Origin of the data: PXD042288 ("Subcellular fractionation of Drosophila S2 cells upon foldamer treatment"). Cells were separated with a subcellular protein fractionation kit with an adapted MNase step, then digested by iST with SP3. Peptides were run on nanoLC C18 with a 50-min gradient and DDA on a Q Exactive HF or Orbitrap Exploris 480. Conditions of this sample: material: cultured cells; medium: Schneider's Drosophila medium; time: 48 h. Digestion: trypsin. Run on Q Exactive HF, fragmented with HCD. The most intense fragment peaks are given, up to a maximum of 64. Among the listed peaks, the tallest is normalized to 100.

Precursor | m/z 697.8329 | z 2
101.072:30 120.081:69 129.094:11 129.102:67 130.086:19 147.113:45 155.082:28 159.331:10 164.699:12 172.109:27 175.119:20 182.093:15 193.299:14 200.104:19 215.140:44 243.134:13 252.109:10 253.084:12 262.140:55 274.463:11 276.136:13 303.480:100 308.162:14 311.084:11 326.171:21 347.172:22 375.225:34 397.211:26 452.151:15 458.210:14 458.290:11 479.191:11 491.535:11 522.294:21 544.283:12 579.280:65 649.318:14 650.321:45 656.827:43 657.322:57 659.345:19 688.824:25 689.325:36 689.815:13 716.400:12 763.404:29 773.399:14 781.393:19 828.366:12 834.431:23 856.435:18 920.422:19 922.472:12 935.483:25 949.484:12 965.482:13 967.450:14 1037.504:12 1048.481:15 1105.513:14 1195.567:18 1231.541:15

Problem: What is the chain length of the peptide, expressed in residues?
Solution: A total of 11 residues.

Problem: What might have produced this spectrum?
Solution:
1. QAFQM(+15.99)NHFLDK: 0.99

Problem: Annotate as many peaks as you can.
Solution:
147.113: y1
262.140: y2
375.225: y3
522.294: y4
659.345: y5
773.399: y6
920.422: y7
1048.481: y8
1195.567: y9
200.104: b2
347.172: b3
129.102: y1-H2O
130.086: y1-NH3
856.435: y7-CH4SO
182.093: b2-H2O
458.210: b4-NH3
1231.541: b10-NH3
101.072: a1
172.109: a2
688.824: parent-H2O++
689.325: parent-NH3++
120.081: imm(F)